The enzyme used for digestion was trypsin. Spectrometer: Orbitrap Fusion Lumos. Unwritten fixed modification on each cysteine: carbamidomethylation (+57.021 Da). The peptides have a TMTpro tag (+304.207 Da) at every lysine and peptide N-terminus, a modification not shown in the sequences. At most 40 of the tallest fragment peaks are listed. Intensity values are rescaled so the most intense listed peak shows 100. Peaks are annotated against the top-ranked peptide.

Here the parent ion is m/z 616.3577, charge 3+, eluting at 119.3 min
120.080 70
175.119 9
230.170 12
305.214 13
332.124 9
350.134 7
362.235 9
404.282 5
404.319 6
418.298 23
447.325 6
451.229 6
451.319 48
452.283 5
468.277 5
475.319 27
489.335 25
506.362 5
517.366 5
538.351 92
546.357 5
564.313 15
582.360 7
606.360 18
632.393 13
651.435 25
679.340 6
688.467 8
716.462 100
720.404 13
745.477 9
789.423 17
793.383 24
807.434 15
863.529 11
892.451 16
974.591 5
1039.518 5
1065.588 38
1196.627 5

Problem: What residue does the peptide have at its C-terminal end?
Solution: Lysine, symbol K.

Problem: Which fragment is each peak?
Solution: 451.319 [y1 +K]; 538.351 [y2 +S]; 651.435 [y3 +I]; 418.298 [b1 +L]; 489.335 [b2 +A]; 716.462 [b4 +QV]; 863.529 [b5 +F]; 1065.588 [b7 +SD]; 1196.627 [b8 +M]; 688.467 [a4]; 332.124 [internal-FSD-H2O]; 350.134 [internal-FSD]; 120.080 [imm F]; 305.214 [whole tag]

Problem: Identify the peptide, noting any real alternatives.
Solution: LAQVFSDMISK (0.99)

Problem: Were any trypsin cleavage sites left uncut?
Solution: None.